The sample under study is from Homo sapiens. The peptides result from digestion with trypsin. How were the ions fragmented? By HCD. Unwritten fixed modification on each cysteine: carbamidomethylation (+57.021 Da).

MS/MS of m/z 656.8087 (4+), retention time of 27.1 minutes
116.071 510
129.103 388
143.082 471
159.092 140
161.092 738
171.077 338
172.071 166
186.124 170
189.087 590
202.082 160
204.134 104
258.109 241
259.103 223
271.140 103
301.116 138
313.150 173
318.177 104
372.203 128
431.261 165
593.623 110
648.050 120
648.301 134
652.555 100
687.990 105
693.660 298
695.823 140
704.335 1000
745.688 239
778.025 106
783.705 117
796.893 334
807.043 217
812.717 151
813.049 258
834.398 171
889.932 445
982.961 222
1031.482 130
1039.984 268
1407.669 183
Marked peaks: y2 +GK (204.134), y3 +N (318.177), y4 +I (431.261), y8 (834.398), y13 (1407.669), y13^2 (704.335), y15^2 +GK (796.893), y16^2 +W (889.932), y16^3 (593.623), y18^2 +GE (982.961), y21^3 +GVN (745.688), y22^3 +N (783.705), y23^3 +S (812.717), b2 +ST (189.087), y1-18 (129.103), y2-18 (186.124), y13-17^2 (695.823), y19-17^2 (1031.482), b2-18 (171.077), b3-18 (258.109), a2 (161.092), p-17^4 (652.555), internal NG (172.071), internal SN (202.082), internal SNG (259.103), internal NGV (271.140), internal NGE (301.116), internal WGK (372.203), W immonium (159.092), y23^3 iso1 (813.049)
Ranked matches:
* STSNGVNGEWGKPPNQHSNSDINGK	99%
Molecular formula: C108H166N36O41; Theoretical neutral mass: 2623.2011 Da; Precursor error: +1.7 ppm; Share of listed intensity explained: 76%; Bonds covered: 11 of 24; Protein's organism: Homo sapiens; Measured neutral mass: 2623.206 Da